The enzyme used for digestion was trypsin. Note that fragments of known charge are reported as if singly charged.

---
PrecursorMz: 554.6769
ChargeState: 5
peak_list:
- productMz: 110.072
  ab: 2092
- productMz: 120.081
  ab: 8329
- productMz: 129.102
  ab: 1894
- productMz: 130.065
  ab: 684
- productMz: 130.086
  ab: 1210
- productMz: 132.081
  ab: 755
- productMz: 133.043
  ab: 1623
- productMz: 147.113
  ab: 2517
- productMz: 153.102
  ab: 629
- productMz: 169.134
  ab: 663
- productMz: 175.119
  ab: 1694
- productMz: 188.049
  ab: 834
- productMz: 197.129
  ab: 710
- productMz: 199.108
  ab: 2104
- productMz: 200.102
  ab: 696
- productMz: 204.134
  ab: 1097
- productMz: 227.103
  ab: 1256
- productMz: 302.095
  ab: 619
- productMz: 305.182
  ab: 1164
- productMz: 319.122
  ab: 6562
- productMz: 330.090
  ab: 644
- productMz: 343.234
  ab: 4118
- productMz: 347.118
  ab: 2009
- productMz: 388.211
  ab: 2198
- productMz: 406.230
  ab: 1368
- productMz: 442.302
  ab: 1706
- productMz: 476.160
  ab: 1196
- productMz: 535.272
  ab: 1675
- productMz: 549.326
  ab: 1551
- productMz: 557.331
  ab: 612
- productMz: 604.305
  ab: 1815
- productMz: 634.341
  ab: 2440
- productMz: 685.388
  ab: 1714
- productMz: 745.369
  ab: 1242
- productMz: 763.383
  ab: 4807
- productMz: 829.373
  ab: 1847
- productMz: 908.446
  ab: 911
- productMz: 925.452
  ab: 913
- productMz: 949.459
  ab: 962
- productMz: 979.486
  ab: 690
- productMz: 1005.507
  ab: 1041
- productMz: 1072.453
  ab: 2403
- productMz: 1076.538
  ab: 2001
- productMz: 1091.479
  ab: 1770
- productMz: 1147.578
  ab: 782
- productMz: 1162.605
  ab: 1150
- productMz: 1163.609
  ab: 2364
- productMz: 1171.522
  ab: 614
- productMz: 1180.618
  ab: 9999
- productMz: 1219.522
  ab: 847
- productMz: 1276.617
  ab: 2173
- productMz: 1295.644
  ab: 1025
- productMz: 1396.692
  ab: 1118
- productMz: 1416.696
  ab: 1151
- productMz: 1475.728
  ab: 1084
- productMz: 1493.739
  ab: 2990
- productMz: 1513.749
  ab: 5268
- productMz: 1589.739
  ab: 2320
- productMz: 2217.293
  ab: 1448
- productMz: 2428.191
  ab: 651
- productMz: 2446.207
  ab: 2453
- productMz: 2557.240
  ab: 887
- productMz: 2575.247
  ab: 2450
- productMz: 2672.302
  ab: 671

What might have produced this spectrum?
- PPEGDVIRPDAEPTDVRPSHTDNVR (secure, 99%)

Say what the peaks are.
m/z 110.072: imm. H
m/z 175.119: y1
m/z 302.095: EGD internal
m/z 604.305: y5
m/z 925.452: y8
m/z 1076.538: b10
m/z 1147.578: b11
m/z 1162.605: y10-H2O
m/z 1180.618: y10
m/z 1276.617: b12
m/z 1295.644: y11
m/z 1396.692: y12
m/z 1475.728: y13-H2O
m/z 1493.739: y13
m/z 1589.739: b15
m/z 2428.191: y22-H2O
m/z 2446.207: y22
m/z 2557.240: y23-H2O
m/z 2575.247: y23
m/z 2672.302: y24

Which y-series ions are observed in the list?
y1, y5, y8, y10, y11, y12, y13, y22, y23 and y24.

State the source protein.
Ras-related protein Rab-11A (LOC118269787, A0A9R0EKF3, Spodoptera frugiperda), residues 184 to 208.